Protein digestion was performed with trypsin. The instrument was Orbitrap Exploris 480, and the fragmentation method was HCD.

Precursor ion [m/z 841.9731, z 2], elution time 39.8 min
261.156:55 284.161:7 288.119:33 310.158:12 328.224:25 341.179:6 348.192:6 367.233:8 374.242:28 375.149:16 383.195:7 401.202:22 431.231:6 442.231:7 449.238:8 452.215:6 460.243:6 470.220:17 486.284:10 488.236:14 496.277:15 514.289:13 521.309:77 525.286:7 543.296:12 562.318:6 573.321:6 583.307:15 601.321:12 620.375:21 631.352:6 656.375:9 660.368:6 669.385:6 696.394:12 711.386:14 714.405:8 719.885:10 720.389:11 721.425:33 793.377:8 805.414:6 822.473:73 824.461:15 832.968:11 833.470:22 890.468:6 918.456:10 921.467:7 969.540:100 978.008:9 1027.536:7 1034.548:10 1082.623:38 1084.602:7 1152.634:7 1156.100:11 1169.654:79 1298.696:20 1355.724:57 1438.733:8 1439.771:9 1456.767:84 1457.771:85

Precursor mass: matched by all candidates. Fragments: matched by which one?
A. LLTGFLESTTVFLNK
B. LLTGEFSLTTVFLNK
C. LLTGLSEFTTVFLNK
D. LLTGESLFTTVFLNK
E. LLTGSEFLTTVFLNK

D, that is, LLTGESLFTTVFLNK. The number of matched b and y ions is 10 for A, 12 for B, 12 for C, 16 for D and 12 for E.

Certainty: 99%
Peak labels: y2 (261.156) | y3 (374.242) | y4 (521.309) | y5 (620.375) | y6 (721.425) | y7 (822.473) | y8 (969.540) | y9 (1082.623) | y10 (1169.654) | y11 (1298.696) | y12 (1355.724) | y13 (1456.767) | b3 (328.224) | b5 (514.289) | b6 (601.321) | b7 (714.405) | y10-NH3 (1152.634) | y13-H2O^2 (719.885) | b4-H2O (367.233) | b5-H2O (496.277) | b6-H2O (583.307) | b7-H2O (696.394) | a6 (573.321) | p-H2O^2 (832.968) | int TGE (288.119) | int SLF (348.192) | int TGES (375.149) | int LTGE (401.202) | int SLFT (449.238) | y13-H2O^2 iso1 (720.389) | p-H2O^2 iso1 (833.470) | y13 iso1 (1457.771)